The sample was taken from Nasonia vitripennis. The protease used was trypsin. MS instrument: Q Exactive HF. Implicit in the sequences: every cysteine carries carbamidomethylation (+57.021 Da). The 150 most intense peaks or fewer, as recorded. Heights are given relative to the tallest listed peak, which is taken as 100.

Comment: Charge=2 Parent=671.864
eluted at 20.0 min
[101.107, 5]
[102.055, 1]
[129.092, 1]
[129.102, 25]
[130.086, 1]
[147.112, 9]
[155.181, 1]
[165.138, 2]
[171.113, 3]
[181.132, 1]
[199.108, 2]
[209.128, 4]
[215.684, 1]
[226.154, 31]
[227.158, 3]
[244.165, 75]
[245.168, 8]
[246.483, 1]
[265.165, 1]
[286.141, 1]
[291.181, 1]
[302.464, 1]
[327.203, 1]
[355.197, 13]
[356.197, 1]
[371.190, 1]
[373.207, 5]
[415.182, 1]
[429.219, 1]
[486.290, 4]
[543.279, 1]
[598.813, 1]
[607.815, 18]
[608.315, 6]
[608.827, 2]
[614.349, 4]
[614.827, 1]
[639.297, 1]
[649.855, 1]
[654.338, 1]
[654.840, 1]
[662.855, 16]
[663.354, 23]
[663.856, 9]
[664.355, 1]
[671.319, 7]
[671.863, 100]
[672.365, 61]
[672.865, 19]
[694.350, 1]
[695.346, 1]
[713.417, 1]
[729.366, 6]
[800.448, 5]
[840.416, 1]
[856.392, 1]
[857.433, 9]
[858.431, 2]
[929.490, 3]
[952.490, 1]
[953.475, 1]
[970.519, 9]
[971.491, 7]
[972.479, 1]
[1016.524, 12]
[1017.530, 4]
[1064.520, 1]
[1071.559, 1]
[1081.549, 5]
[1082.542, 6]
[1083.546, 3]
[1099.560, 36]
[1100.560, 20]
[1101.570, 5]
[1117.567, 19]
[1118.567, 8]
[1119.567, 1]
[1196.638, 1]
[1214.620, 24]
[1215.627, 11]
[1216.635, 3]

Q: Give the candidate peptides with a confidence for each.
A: KPTSESVQIEPK
Confidence: 0.99
Alternatives: none

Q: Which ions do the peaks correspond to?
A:
101.107,a1
102.055,imm(E)
129.102,y1-H2O
130.086,y1-NH3
147.112,y1
171.113,internal-PT-CO
199.108,internal-PT
209.128,b2-NH3
226.154,b2
227.158,b2 iso1
244.165,y2
245.168,y2 iso1
286.141,internal-PTS
327.203,b3
355.197,y3-H2O
356.197,y3-H2O iso1
371.190,internal-QIE
373.207,y3
415.182,internal-PTSE
429.219,b8^2
486.290,y4
543.279,b5
598.813,b11^2
607.815,y11^2
608.315,y11^2 iso1
614.349,y5
662.855,precursor-H2O^2
663.354,precursor-NH3^2
663.856,precursor-NH3^2 iso1
664.355,precursor-NH3^2 iso2
671.863,precursor^2
672.365,precursor^2 iso1
672.865,precursor^2 iso2
713.417,y6
800.448,y7
857.433,b8
858.431,b8 iso1
929.490,y8
970.519,b9
1016.524,y9
1017.530,y9 iso1
1071.559,a10
1081.549,b10-H2O
1082.542,b10-NH3
1083.546,b10-NH3 iso1
1099.560,b10
1100.560,b10 iso1
1101.570,b10 iso2
1117.567,y10
1118.567,y10 iso1
1119.567,y10 iso2
1214.620,y11
1215.627,y11 iso1
1216.635,y11 iso2

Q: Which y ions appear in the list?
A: y1, y2, y3, y4, y5, y6, y7, y8, y9, y10 and y11.

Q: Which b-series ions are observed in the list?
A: b2, b3, b5, b8, b9, b10 and b11.

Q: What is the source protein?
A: CH-like domain-containing protein (100123853, A0A7M7G9Z5), residues 204 to 215.